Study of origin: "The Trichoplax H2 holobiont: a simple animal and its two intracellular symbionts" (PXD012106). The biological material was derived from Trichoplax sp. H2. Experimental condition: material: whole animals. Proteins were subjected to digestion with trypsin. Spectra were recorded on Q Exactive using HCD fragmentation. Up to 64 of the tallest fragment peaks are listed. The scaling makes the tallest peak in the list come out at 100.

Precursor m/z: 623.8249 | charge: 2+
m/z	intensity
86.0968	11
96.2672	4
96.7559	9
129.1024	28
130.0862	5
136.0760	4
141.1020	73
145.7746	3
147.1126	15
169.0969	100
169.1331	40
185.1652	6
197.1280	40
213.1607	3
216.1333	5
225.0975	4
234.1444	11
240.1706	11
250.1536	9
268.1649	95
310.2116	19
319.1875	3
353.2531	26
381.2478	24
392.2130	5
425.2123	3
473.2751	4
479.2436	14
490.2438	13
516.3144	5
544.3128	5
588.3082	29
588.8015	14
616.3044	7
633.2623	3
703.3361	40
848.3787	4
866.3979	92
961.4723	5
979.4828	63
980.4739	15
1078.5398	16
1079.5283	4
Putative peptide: APVIYSHSSASK (prob. 0.99)
Chemical formula: C55H87N15O18
Monoisotopic mass: 1245.6354 Da
Precursor mass error: -0.1 ppm
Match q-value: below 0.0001
Source protein: Dipeptidase (TRIADDRAFT_37552, B3RVF5)
Precursor neutral mass: 1245.635 Da
Order not shown by the fragments: S9-A10
Peak assignments:
| m/z | ion |
|---|---|
| 147.1126 | y1 +K |
| 234.1444 | y2 +S |
| 392.2130 | y4 +SA |
| 479.2436 | y5 +S |
| 616.3044 | y6 +H |
| 703.3361 | y7 +S |
| 866.3979 | y8 +Y |
| 979.4828 | y9 +I |
| 490.2438 | y9(2+) |
| 588.3082 | y11(2+) +PV |
| 169.0969 | b2 +AP |
| 268.1649 | b3 +V |
| 381.2478 | b4 +I |
| 544.3128 | b5 +Y |
| 129.1024 | y1-H2O |
| 130.0862 | y1-NH3 |
| 216.1333 | y2-H2O |
| 961.4723 | y9-H2O |
| 250.1536 | b3-H2O |
| 141.1020 | a2 |
| 240.1706 | a3 |
| 353.2531 | a4 |
| 516.3144 | a5 |
| 169.1331 | internal PV-CO |
| 185.1652 | internal VI-CO |
| 197.1280 | internal PV |
| 213.1607 | internal VI |
| 225.0975 | internal SH |
| 310.2116 | internal PVI |
| 473.2751 | internal PVIY |
| 86.0968 | imm L/I |
| 136.0760 | imm Y |